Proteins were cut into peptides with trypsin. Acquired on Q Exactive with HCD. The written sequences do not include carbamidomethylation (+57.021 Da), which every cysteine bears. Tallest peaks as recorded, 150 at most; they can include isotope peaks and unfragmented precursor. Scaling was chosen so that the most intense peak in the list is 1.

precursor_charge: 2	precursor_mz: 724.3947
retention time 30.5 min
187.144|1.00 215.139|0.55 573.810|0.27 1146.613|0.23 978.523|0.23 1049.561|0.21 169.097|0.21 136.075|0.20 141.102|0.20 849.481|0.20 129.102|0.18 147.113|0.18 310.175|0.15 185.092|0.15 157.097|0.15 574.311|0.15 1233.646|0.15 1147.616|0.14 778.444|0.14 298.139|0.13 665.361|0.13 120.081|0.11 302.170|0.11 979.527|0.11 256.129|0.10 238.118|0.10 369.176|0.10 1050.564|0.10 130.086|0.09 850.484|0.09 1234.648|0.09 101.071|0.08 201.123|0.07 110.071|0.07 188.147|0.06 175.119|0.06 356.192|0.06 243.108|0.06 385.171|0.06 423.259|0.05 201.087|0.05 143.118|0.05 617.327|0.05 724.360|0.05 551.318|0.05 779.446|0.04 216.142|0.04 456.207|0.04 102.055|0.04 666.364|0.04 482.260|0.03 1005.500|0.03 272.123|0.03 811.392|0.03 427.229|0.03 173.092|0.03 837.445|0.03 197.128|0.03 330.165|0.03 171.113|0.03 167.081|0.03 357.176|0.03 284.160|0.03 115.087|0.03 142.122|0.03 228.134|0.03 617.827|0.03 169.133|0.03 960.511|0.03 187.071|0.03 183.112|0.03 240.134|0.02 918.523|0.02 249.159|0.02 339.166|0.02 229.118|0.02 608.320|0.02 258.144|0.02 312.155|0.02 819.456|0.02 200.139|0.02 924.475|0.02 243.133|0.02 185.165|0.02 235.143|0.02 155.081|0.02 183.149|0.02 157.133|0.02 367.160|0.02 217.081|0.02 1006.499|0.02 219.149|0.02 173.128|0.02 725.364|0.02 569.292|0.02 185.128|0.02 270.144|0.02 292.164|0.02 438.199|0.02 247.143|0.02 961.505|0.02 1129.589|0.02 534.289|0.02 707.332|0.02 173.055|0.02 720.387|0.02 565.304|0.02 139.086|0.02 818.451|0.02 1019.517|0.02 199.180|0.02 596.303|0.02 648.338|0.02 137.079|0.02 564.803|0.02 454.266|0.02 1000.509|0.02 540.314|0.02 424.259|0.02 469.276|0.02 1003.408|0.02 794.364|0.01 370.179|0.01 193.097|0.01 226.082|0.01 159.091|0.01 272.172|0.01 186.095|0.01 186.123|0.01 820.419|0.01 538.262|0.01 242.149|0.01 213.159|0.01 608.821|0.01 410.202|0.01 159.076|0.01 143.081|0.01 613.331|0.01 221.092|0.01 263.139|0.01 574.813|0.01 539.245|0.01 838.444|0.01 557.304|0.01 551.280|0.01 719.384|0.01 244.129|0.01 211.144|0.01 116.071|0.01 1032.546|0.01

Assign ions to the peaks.
187.144 [a2] | 215.139 [b2] | 573.810 [y10^2+] | 1146.613 [y10] | 978.523 [y8] | 1049.561 [y9] | 169.097 [internal PA] | 136.075 [imm Y] | 141.102 [internal PA-CO] | 849.481 [y7] | 129.102 [y1-H2O] | 147.113 [y1] | 310.175 [y2] | 185.092 [internal SP] | 157.097 [internal SP-CO] | 574.311 [y10^2+ M+1] | 1233.646 [y11] | 1147.616 [y10 M+1] | 778.444 [y6] | 298.139 [internal PAE] | 665.361 [y5] | 302.170 [b3] | 979.527 [y8 M+1] | 256.129 [internal SPA] | 238.118 [internal SPA-H2O] | 369.176 [internal PAEA] | 1050.564 [y9 M+1] | 130.086 [y1-NH3] | 850.484 [y7 M+1] | 1234.648 [y11 M+1] | 101.071 [imm Q] | 201.123 [internal LS] | 188.147 [a2 M+1] | 356.192 [internal LNQ] | 243.108 [internal NQ] | 385.171 [internal SPAE] | 423.259 [y3] | 201.087 [internal AE] | 617.327 [y11^2+] | 551.318 [y4] | 779.446 [y6 M+1] | 216.142 [b2 M+1] | 102.055 [imm E] | 666.364 [y5 M+1] | 482.260 [internal PAEAL] | 272.123 [internal AEA] | 427.229 [internal ALNQ] | 173.092 [internal AE-CO] | 197.128 [b2-H2O] | 167.081 [internal SP-H2O] | 284.160 [b3-H2O] | 228.134 [internal LN] | 617.827 [y11^2+ M+1] | 960.511 [y8-H2O] | 183.112 [internal LS-H2O] | 608.320 [y11-H2O^2+] | 200.139 [internal LN-CO] | 157.133 [internal AL-CO] | 173.128 [internal LS-CO] | 185.128 [internal AL] | 292.164 [y2-H2O] | 1129.589 [y10-NH3] | 534.289 [y4-NH3] | 565.304 [y10-H2O^2+ M+1] | 596.303 [internal PAEALN] | 648.338 [y5-NH3] | 137.079 [imm Y M+1] | 564.803 [y10-H2O^2+] | 424.259 [y3 M+1] | 469.276 [internal LNQL] | 370.179 [internal PAEA M+1] | 186.095 [internal SP M+1] | 242.149 [internal QL] | 608.821 [y11-H2O^2+ M+1] | 574.813 [y10^2+ M+2]

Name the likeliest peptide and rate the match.
TLSPAEALNQLYK - very strong

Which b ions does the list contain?
b2 and b3.

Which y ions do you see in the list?
y1, y2, y3, y4, y5, y6, y7, y8, y9, y10 and y11.

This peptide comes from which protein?
PAS/PAC sensor protein (Cthe_2166, A3DHD9, Acetivibrio thermocellus), residues 217 to 229.

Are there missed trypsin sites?
No missed cleavages.